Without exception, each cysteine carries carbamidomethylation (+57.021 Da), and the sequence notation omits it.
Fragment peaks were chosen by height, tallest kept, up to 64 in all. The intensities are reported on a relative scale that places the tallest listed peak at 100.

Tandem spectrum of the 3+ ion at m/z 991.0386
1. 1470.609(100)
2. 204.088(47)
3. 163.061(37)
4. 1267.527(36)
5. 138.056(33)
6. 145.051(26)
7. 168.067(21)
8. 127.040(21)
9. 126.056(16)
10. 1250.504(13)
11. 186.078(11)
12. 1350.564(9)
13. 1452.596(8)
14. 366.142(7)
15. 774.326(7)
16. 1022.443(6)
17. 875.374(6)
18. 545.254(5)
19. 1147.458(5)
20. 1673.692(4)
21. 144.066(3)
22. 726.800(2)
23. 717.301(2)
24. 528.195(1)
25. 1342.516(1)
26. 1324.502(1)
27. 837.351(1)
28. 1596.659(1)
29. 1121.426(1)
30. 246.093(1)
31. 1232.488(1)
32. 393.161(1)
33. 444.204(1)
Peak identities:
444.20 y3 +CHK
545.25 y4 +T
717.30 y6 +GD
774.33 y7 +G
875.37 y8 +T
1022.44 y9 +F
246.09 b2 +MN
393.16 b3 +F
1121.43 b10
138.06 ox HexNAc fragment
144.07 ox HexNAc fragment
168.07 ox HexNAc-2H2O
186.08 ox HexNAc-H2O
204.09 ox HexNAc
366.14 ox HexHexNAc
528.20 ox Hex2HexNAc
837.35 Y2 2+
1267.53 Y0
1470.61 Y1
1673.69 Y2
Plausible peptides:
1. MN[+1702.5813]FTGGDTCHK with an M+1 precursor, 90%
Mods: an N-glycan of composition HexNAc2Hex8 on N2
Calculated mass: 2969.0935 Da
Intensity explained: 68%
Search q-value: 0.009
From protein: Cation-independent mannose-6-phosphate receptor (IGF2R, P11717)
Location: 1311-1321

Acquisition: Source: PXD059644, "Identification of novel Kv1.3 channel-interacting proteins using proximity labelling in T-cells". Source organism: Homo sapiens. Sample details: strain: Jurkat clone E6-1; material: cells; medium: RPMI-1640 with 10% FBS. The digesting enzyme was trypsin. The instrument in this experiment was Q Exactive. Where isotope peaks gave a fragment's charge, it was converted to its singly charged m/z.